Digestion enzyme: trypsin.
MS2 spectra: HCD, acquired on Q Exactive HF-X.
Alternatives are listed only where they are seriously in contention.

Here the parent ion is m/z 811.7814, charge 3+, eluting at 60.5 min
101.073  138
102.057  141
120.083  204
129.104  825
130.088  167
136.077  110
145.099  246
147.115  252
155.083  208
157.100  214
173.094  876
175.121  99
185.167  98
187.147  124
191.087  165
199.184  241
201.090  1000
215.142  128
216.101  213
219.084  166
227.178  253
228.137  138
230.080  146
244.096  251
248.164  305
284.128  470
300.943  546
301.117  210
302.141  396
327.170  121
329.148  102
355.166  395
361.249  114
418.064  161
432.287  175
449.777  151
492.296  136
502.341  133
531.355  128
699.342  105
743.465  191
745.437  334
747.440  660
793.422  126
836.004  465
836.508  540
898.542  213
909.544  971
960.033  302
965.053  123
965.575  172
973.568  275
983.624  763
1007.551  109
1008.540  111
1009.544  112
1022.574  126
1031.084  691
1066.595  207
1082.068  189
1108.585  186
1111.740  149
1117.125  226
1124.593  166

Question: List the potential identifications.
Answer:
#1 AETAN(deam)QFGQFNLKPEIIVALTK, probability 0.95

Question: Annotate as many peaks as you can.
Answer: imm(Q) = 101.073; imm(E) = 102.057; imm(F) = 120.083; y1-H2O = 129.104; y1-NH3 = 130.088; y1 = 147.115; a2 = 173.094; internal LT-CO = 187.147; internal II-CO = 199.184; b2 = 201.090; internal LT = 215.142; internal N(deam)Q-CO = 216.101; internal II = 227.178; internal NL = 228.137; internal N(deam)Q = 244.096; y2 = 248.164; b3-H2O = 284.128; b3 = 302.141; b4-H2O = 355.166; y3 = 361.249; y4 = 432.287; y5 = 531.355; y13++ = 743.465; y15++ = 836.004; y15++ iso1 = 836.508; y16++ = 909.544; y17-NH3++ = 965.053; y17++ = 973.568; y9 = 983.624; y18-NH3++ = 1022.574; y18++ = 1031.084; y19++ = 1066.595; y20++ = 1117.125

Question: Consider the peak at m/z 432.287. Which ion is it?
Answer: m/z 432.287 = y4; the last 4 residues (ALTK), charge 1+.